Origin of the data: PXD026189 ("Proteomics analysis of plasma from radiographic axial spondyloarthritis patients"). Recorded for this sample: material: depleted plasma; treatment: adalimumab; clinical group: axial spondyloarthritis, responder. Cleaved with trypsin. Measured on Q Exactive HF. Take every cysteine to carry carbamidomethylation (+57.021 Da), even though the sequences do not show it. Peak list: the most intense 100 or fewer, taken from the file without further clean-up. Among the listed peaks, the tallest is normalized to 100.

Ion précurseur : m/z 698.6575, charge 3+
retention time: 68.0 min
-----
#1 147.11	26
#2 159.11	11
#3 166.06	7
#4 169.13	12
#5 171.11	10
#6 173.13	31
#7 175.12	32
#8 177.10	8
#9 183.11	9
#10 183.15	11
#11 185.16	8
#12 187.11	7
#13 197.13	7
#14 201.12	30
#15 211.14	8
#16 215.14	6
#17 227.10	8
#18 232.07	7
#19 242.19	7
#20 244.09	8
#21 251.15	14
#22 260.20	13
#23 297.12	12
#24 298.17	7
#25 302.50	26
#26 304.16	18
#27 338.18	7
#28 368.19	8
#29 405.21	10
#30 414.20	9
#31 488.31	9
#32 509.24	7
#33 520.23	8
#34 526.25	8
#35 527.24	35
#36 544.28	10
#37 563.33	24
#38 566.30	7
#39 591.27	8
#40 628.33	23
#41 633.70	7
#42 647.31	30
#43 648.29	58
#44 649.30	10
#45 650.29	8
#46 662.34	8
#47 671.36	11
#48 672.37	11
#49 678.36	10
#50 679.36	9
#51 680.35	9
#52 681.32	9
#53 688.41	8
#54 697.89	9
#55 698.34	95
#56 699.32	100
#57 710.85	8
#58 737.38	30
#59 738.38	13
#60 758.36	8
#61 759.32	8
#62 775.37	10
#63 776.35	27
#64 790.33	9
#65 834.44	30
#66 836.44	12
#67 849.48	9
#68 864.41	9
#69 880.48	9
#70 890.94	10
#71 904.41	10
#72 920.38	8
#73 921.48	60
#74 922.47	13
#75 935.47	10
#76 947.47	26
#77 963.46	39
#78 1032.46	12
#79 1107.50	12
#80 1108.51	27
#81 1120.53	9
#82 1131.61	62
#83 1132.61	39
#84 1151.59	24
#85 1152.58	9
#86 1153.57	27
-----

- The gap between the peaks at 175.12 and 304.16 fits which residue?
  The interval measures 129.04 and matches glutamine (Q) with deamidation, residue mass 129.04.

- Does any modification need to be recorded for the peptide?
  Yep: deamidation on Q18.

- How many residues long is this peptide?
  Peptide length = 19 residues.

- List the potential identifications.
  EANVACLDLGFQQGADTQ[Deamidated]R (prob. 98%)

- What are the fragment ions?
  y1 at 175.12 | y2 at 304.16 | y3 at 405.21 | y4 at 520.23 | y5 at 591.27 | y6 at 648.29 | y7 at 776.35 | y8 at 904.41 | y9^2+ at 526.25 | y10 at 1108.51 | b4 at 414.20 | b7 at 758.36 | y7-NH3 at 759.32 | b3-H2O at 297.12 | GAD internal at 244.09 | y6 M+1 at 649.30

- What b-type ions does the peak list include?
  b4 and b7.